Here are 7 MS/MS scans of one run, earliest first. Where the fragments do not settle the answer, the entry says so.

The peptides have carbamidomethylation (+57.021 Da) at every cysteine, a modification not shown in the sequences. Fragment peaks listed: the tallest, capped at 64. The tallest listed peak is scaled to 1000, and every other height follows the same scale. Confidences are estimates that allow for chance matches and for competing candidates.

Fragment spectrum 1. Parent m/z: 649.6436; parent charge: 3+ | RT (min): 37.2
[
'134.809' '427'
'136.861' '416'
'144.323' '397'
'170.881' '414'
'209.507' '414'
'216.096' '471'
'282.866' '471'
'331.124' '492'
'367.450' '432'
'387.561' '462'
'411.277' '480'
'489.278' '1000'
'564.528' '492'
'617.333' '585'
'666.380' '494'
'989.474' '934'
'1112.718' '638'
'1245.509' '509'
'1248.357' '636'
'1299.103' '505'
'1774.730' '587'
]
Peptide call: SQGELSQDLNGNSQAAATR [60%]
Interpreted peaks:
489.28: y5+
617.33: y6+ +Q
989.47: y10+
216.10: b2+ +SQ
331.12: internal SQD

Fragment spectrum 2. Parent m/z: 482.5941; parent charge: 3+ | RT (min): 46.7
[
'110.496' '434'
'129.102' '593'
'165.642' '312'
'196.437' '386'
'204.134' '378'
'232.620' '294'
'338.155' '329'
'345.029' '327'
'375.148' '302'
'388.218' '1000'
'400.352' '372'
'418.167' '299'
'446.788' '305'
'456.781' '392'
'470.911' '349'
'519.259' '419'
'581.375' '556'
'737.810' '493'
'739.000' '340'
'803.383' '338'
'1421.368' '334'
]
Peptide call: KGEITGEVLMPSGK [60%]
Interpreted peaks:
204.13: y2+ +GK
388.22: y4+ +PS
519.26: y5+ +M
129.10: y1-H2O+

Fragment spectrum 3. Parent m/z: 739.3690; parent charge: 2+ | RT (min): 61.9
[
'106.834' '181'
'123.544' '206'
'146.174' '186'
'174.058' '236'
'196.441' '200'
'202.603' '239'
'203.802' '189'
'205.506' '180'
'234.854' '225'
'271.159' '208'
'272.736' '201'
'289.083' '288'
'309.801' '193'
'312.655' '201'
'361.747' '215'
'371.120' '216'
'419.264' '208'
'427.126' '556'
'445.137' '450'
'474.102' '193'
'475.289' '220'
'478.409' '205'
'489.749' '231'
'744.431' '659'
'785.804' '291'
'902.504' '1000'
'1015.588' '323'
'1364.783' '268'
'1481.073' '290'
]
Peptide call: (ac)-MDSSLSAAQIREK [90%]
PTMs: acetylation on the N-terminus
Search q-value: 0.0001
Residues whose order the peaks leave open: S6-A7, A8-K13
Interpreted peaks:
744.43: y6+
902.50: y8+ +SA
1015.59: y9+ +L
174.06: b1+ +(ac)-M
289.08: b2+ +D
445.14: b4-H2O+

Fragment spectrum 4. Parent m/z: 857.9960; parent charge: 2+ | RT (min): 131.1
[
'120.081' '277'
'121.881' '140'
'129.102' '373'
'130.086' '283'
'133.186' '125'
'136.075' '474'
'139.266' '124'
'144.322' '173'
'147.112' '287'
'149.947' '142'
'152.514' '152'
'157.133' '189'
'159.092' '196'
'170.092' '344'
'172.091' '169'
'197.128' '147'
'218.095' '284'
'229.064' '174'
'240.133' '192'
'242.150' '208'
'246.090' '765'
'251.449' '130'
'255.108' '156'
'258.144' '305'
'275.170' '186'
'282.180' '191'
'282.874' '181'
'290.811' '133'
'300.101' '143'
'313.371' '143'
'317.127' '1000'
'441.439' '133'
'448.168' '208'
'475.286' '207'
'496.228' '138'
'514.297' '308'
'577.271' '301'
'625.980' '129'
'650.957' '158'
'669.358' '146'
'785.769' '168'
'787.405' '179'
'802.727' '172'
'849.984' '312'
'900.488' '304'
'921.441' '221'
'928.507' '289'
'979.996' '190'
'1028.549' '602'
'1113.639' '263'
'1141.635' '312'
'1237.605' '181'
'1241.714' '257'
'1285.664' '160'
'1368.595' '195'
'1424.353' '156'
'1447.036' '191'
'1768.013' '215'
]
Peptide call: (pyro)-QPPRDPLLQLVSLQK [99%]
PTMs: cyclisation to pyroglutamate on the N-terminus
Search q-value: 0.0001
Residues whose order the peaks leave open: Q1-D5, P6-L7, S12-L13
Interpreted peaks:
147.11: y1+ +K
275.17: y2+ +Q
475.29: y4+ +SL
577.27: b5+
787.41: b7+ +PL
900.49: b8+ +L
1028.55: b9+ +Q
1141.64: b10+ +L
129.10: y1-H2O+
130.09: y1-NH3+
258.14: y2-NH3+
1113.64: a10+
Probably co-isolated: NMAMLVEQQAHDILT (2+), giving b2+ 246.09, b3+ 317.13, b4+ 448.17, y6+ 669.36, b12+ 1368.60

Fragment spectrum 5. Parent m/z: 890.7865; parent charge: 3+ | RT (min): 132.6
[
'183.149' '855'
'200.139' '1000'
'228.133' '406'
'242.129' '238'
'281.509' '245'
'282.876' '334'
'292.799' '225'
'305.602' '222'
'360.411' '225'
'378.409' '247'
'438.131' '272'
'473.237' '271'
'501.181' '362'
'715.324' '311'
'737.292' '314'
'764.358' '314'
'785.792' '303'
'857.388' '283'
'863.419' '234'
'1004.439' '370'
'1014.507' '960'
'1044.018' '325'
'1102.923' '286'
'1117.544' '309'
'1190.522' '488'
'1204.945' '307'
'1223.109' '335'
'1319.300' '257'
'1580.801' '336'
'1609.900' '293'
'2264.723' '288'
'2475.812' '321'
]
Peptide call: NIPIFDYQVYFQKPGAAEAELEK [60%]
Interpreted peaks:
1014.51: y10+
1580.80: y14+
228.13: b2+ +NI
863.42: b7+
200.14: a2+
473.24: internal PIFD
764.36: internal PIFDYQ

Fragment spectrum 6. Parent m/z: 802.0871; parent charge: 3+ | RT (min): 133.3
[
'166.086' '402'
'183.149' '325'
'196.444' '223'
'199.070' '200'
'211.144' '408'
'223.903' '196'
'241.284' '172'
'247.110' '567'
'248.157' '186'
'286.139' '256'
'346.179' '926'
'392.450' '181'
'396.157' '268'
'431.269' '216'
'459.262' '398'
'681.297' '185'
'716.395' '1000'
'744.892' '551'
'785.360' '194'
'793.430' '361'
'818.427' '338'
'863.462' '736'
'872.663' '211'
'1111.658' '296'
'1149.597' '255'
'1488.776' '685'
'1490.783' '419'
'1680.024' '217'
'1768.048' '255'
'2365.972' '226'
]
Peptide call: VM(ox)VIPSLSEAEAANLFPNGVTTK [90%]
PTMs: oxidation on M2
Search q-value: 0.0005
Residues whose order the peaks leave open: V1-M2, P5-L15, P17-T21, T22-K23
Interpreted peaks:
248.16: y2+ +TK
716.40: y7+
863.46: y8+ +F
247.11: b2+ +VM(ox)
346.18: b3+ +V
459.26: b4+ +I
431.27: a4+

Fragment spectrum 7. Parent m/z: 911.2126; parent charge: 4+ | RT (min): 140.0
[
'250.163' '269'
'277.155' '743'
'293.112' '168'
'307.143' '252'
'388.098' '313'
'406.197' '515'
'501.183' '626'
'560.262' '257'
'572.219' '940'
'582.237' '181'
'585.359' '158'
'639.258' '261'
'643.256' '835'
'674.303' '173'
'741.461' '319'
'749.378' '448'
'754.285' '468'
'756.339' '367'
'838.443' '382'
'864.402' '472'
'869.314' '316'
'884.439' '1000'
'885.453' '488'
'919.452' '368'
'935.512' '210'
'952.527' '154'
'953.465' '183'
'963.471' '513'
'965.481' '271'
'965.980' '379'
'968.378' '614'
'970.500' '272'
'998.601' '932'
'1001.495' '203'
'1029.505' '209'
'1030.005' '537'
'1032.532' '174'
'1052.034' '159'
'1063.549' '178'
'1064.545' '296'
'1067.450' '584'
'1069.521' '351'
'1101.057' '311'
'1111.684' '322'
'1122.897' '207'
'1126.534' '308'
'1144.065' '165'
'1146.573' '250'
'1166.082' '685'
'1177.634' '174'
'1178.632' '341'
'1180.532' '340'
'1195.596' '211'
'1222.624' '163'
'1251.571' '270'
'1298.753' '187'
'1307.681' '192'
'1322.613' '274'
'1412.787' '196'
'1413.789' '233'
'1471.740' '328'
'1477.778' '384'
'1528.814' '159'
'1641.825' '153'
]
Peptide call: LYELDGLREGPIDLGACNQDDWISAVRPVIEK [90%]
PTMs: only the fixed ones
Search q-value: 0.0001
Residues whose order the peaks leave open: L1-Y2, L4-G10, P11-D13, G15-A16, N18-D20, D21-W22, S24-V26, P28-I30, E31-K32
Interpreted peaks:
585.36: y5+
741.46: y6+ +R
998.60: y9+ +SAV
1111.68: y10+ +I
1412.79: y12+ +DW
885.45: y15++ +NQD
965.48: y16++ +C
1029.51: y18++ +GA
277.16: b2+ +LY
406.20: b3+ +E
1146.57: b10+
1471.74: b13+ +PID
1322.61: b23++
1122.90: b30+++
965.98: y16++ isotope
1413.79: y12+ isotope

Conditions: This sample is of Sparus aurata origin. Sample details: material: skin mucus; treatment: hypoxia. The digest was prepared with trypsin. The instrument was Q Exactive.